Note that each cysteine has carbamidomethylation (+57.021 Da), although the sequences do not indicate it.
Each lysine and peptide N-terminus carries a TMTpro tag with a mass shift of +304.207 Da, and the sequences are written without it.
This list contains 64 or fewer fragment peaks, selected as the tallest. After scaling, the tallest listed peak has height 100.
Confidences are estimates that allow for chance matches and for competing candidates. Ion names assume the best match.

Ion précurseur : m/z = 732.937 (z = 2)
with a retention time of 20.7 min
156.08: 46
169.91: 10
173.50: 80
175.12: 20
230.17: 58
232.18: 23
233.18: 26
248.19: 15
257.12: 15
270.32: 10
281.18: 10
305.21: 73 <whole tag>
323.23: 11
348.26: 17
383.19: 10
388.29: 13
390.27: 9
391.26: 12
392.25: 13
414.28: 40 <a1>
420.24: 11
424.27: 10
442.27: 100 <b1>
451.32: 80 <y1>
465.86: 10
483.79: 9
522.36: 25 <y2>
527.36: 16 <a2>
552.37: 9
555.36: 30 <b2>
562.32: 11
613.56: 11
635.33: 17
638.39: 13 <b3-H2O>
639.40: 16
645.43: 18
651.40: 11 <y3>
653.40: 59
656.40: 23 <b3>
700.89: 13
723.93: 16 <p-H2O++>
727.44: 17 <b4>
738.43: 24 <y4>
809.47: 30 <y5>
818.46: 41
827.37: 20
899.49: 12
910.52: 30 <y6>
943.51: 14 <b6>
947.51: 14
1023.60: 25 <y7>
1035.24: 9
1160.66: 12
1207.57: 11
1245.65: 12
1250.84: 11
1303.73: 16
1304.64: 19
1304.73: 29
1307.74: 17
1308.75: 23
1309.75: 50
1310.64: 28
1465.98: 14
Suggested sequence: HLTASEAK (99%)
Formula: C52[13C]14H111N13[15N]4O19; Intensity explained: 38%; Bonds covered: 7 of 7; Stretches of unproven order: none

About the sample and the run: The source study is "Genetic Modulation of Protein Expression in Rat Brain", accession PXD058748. Species: Rattus norvegicus. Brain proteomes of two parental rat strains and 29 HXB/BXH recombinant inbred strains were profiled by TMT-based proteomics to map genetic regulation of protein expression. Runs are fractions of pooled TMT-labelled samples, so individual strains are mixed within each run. The sample: material: whole brain. The digesting enzyme was trypsin. Mass spectrometer: Orbitrap Fusion. Fragmentation method: HCD.